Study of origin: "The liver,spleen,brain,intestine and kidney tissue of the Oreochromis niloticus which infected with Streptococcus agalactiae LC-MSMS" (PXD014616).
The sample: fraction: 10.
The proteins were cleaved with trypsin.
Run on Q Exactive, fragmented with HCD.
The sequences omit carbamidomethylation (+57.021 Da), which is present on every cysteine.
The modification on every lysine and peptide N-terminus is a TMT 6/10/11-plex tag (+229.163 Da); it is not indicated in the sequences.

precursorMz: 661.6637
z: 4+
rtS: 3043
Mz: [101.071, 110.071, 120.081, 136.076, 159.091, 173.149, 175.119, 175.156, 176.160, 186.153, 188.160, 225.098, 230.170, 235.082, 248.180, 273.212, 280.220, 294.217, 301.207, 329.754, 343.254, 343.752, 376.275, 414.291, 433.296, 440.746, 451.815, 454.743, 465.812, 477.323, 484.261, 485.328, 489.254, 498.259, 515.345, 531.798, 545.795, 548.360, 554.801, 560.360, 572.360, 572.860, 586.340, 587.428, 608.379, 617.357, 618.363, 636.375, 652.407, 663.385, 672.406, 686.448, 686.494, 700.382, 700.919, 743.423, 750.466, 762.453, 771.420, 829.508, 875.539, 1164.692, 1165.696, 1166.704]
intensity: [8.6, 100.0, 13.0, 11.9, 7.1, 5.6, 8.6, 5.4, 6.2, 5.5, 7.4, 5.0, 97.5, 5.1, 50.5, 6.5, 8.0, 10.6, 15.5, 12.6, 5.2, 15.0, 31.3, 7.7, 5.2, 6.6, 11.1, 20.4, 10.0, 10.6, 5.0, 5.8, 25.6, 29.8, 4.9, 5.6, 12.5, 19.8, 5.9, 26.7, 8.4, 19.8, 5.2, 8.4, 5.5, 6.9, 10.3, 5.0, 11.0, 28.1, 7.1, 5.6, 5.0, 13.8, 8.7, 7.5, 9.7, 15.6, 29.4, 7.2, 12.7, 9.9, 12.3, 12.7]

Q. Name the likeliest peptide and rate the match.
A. KVPFVDAQGVQVKPSK, probability 99%

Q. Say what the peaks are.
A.
immonium Q	101.071
immonium F	120.081
cleaved tag	230.170
b(1)(2+)	294.217
b(2)(2+)	343.752
y(1)	376.275
b(4)(2+)	465.812
b(5)(2+)	515.345
y(3)	560.360
b(6)(2+)	572.860
b(1)	587.428
b(7)(2+)	608.379
b(8)(2+)	672.406
b(2)	686.494
b(9)(2+)	700.919

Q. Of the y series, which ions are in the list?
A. y1 and y3.